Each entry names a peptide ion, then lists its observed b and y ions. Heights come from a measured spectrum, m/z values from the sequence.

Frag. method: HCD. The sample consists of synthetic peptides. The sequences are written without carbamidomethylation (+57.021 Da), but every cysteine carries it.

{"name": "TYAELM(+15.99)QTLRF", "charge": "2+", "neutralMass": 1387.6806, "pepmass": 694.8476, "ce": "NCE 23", "peak_list": {"1124.577": [100, "y9"],"612.308": [77, "b10++"],"265.118": [71, "b2"],"811.413": [52, "y6"],"924.497": [49, "y7"],"1053.540": [44, "y8"],"562.792": [41, "y9++"],"336.155": [32, "b3"],"322.187": [30, "y2"],"664.378": [28, "y5"],"465.198": [27, "b4"],"536.319": [18, "y4"],"435.271": [15, "y3"],"578.282": [13, "b5"],"644.324": [11, "y10++"],"166.086": [10, "y1"],"462.752": [9, "y7++"],"725.317": [8, "b6"],"853.376": [6, "b7"],"1067.508": [6, "b9"],"954.424": [5, "b8"],"527.273": [3, "y8++"],"1223.609": [2, "b10"],"1287.640": [1, "y10"]}}

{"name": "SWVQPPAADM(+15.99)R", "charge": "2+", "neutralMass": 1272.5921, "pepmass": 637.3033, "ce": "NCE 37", "peak_list": {"274.119": [100, "b2"],"773.361": [42, "y7"],"322.154": [22, "y2"],"676.308": [16, "y6"],"387.184": [15, "y7++"],"175.119": [14, "y1"],"373.187": [13, "b3"],"837.425": [12, "b8"],"338.658": [10, "y6++"],"901.420": [5, "y8"],"579.255": [4, "y5"],"1000.488": [4, "y9"],"508.218": [3, "y4"]}}

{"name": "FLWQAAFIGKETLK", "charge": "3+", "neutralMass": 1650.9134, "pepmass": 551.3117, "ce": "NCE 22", "peak_list": {"696.388": [100, "y12++"],"261.160": [24, "b2"],"603.348": [14, "y11++"],"539.319": [8, "y10++"],"752.930": [8, "y13++"],"447.239": [2, "b3"],"675.404": [2, "y6"],"503.800": [2, "y9++"],"717.372": [2, "b6"],"1077.630": [1, "y10"],"147.113": [1, "y1"],"468.282": [1, "y8++"],"394.747": [1, "y7++"],"788.488": [1, "y7"],"575.298": [1, "b4"],"935.556": [1, "y8"],"646.335": [1, "b5"],"646.345": [1, "b11++"],"1006.593": [1, "y9"],"490.287": [1, "y4"],"864.440": [1, "b7"],"361.245": [1, "y3"],"338.205": [1, "y6++"],"260.197": [1, "y2"],"618.382": [1, "y5"],"977.524": [1, "b8"],"1205.689": [1, "y11"]}}

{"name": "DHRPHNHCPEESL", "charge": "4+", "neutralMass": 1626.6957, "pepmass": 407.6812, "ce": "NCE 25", "peak_list": {"427.516": [100, "b10+++"],"527.723": [94, "b8++"],"640.771": [81, "b10++"],"470.530": [64, "b11+++"],"132.102": [53, "y1"],"705.292": [52, "b11++"],"447.708": [42, "b7++"],"499.541": [39, "b12+++"],"352.151": [28, "b8+++"],"110.071": [22, "Imm-H"],"379.178": [13, "b6++"],"253.093": [10, "b2"],"219.134": [10, "y2"],"409.194": [8, "b3"],"757.349": [7, "b6"],"384.502": [7, "b9+++"],"894.408": [6, "b7"],"322.157": [5, "b5++"],"574.272": [4, "y5"],"1054.438": [4, "b8"],"253.121": [3, "b6+++"]}}

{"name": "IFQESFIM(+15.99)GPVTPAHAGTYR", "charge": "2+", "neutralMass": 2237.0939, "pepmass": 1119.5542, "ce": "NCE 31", "peak_list": {"1226.628": [100, "y12"],"872.437": [89, "y8"],"1169.606": [45, "y11"],"973.485": [41, "y9"],"1373.663": [40, "y13"],"567.289": [30, "y5"],"496.251": [28, "y4"],"704.347": [26, "y6"],"389.218": [23, "b3"],"605.293": [19, "b5"],"261.160": [18, "b2"],"752.361": [17, "b6"],"175.119": [14, "y1"],"865.445": [11, "b7"],"1486.747": [10, "y14"],"687.335": [10, "y13++"],"1069.502": [8, "b9"],"518.261": [6, "b4"]}}

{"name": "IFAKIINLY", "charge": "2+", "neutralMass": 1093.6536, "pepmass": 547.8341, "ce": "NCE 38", "peak_list": {"182.081": [100, "y1"],"460.292": [56, "b4"],"573.376": [51, "b5"],"261.160": [50, "b2"],"295.165": [26, "y2"],"800.503": [25, "b7"],"332.197": [21, "b3"],"686.460": [18, "b6"],"834.508": [10, "y7"],"981.577": [3, "y8"],"382.239": [3, "y6++"],"763.471": [3, "y6"],"913.587": [3, "b8"],"409.208": [2, "y3"],"400.755": [2, "b7++"],"343.734": [1, "b6++"]}}

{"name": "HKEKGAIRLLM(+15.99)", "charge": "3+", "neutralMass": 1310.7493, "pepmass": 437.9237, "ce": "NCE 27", "peak_list": {"166.053": [100, "y1"],"573.859": [97, "b10++"],"262.153": [49, "b4++"],"587.852": [35, "y10++"],"789.465": [27, "y7"],"326.182": [24, "b6++"],"661.407": [22, "y5"],"548.323": [21, "y4"],"517.317": [18, "b9++"],"382.724": [15, "b7++"],"266.161": [13, "b2"],"290.664": [13, "b5++"],"732.444": [11, "y6"],"460.775": [11, "b8++"],"279.137": [10, "y2"],"523.805": [8, "y9++"],"523.299": [7, "b4"],"459.284": [5, "y8++"],"395.204": [5, "b3"],"651.357": [3, "b6"],"392.221": [3, "y3"],"331.207": [2, "y5++"],"580.320": [2, "b5"]}}

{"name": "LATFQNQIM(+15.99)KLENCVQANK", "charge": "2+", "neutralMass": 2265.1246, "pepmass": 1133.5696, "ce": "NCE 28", "peak_list": {"460.251": [100, "y4"],"332.193": [94, "y3"],"1075.520": [71, "y9"],"833.393": [69, "y7"],"261.156": [68, "y2"],"962.436": [50, "y8"],"1203.615": [27, "y10"],"559.320": [27, "y5"],"719.350": [24, "y6"],"1350.650": [23, "y11"],"916.489": [23, "b8"],"1041.509": [22, "y17++"],"803.405": [22, "b7"],"1433.746": [20, "b12"],"1463.734": [19, "y12"],"990.985": [18, "y16++"],"286.176": [17, "b3"]}}

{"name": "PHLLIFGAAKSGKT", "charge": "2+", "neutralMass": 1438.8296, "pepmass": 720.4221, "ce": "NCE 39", "peak_list": {"235.119": [100, "b2"],"348.203": [21, "b3"],"461.287": [10, "b4"],"520.309": [6, "y5"],"866.473": [5, "y9"],"719.405": [4, "y8"],"1092.641": [4, "y11"],"591.346": [4, "y6"],"979.557": [3, "y10"],"248.160": [2, "y2"],"574.371": [2, "b5"],"305.182": [2, "y3"],"1205.725": [2, "y12"],"662.383": [1, "y7"],"120.066": [1, "y1"],"920.535": [1, "b9"],"849.498": [1, "b8"],"778.461": [1, "b7"]}}

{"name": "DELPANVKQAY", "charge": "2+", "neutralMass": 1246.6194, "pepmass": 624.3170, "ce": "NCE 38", "peak_list": {"245.077": [100, "b2"],"182.081": [21, "y1"],"509.272": [18, "y4"],"890.473": [14, "y8"],"445.740": [8, "y8++"],"793.420": [7, "y7"],"722.383": [6, "y6"],"253.118": [6, "y2"],"608.340": [4, "y5"],"358.161": [3, "b3"],"381.177": [3, "y3"],"739.362": [1, "b7"]}}

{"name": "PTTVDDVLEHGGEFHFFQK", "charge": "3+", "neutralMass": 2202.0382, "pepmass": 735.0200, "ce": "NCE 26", "peak_list": {"1002.976": [100, "y17++"],"1053.500": [57, "y18++"],"902.918": [36, "y15++"],"199.108": [32, "b2"],"952.452": [30, "y16++"],"617.294": [20, "y10++"],"1096.521": [18, "y9"],"845.405": [11, "y14++"],"569.308": [10, "y4"],"787.891": [10, "y13++"],"300.155": [9, "b3"],"817.876": [9, "b15++"],"964.944": [8, "b17++"],"422.240": [8, "y3"],"1233.580": [8, "y10"],"738.357": [7, "y12++"],"554.269": [7, "b10++"],"147.113": [7, "y1"],"706.367": [7, "y5"],"514.251": [6, "b5"],"629.278": [6, "b6"],"891.410": [5, "b16++"],"681.815": [5, "y11++"],"1039.500": [4, "y8"],"853.436": [4, "y6"],"582.780": [4, "b11++"],"275.171": [4, "y2"],"1028.974": [2, "b18++"],"970.473": [2, "b9"],"399.224": [2, "b4"],"1362.623": [2, "y11"],"675.812": [2, "b13++"],"548.764": [2, "y9++"],"728.346": [1, "b7"]}}

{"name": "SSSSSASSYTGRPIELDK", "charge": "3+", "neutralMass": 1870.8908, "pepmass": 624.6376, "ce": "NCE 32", "peak_list": {"849.421": [100, "y16++"],"762.389": [93, "y14++"],"683.354": [83, "y12++"],"718.873": [79, "y13++"],"805.905": [71, "y15++"],"175.071": [68, "b2"],"504.266": [42, "y4"],"147.113": [40, "y1"],"639.838": [33, "y11++"],"262.140": [32, "y2"],"375.224": [22, "y3"],"1365.701": [16, "y12"],"1028.573": [16, "y9"],"714.403": [15, "y6"],"1191.637": [13, "y10"],"596.322": [13, "y10++"],"514.790": [13, "y9++"],"1278.669": [11, "y11"],"927.526": [11, "y8"],"262.103": [7, "b3"],"464.267": [7, "y8++"]}}

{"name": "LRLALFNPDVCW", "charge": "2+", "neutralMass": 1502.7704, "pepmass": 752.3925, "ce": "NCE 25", "peak_list": {"1139.657": [100, "b10"],"365.128": [96, "y2"],"828.509": [63, "b7"],"1040.589": [42, "b9"],"676.276": [41, "y5"],"1299.688": [25, "b11"],"714.466": [21, "b6"],"205.097": [17, "y1"],"520.798": [14, "b9++"],"570.332": [13, "b10++"],"650.348": [12, "b11++"],"567.398": [10, "b5"],"790.319": [9, "y6"],"464.196": [6, "y3"],"454.314": [5, "b4"],"270.192": [2, "b2"],"937.387": [2, "y7"],"414.758": [2, "b7++"],"1050.471": [1, "y8"],"383.277": [1, "b3"],"925.562": [1, "b8"],"463.285": [1, "b8++"],"1234.593": [1, "y10"],"579.223": [1, "y4"]}}

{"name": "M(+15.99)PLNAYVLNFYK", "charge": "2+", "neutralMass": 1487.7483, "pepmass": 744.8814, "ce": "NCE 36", "peak_list": {"147.113": [100, "y1"],"310.176": [96, "y2"],"245.095": [72, "b2"],"571.287": [66, "y4"],"358.180": [63, "b3"],"783.440": [62, "y6"],"684.372": [54, "y5"],"1131.583": [31, "y9"],"946.503": [29, "y7"],"457.245": [26, "y3"],"805.391": [22, "b7"]}}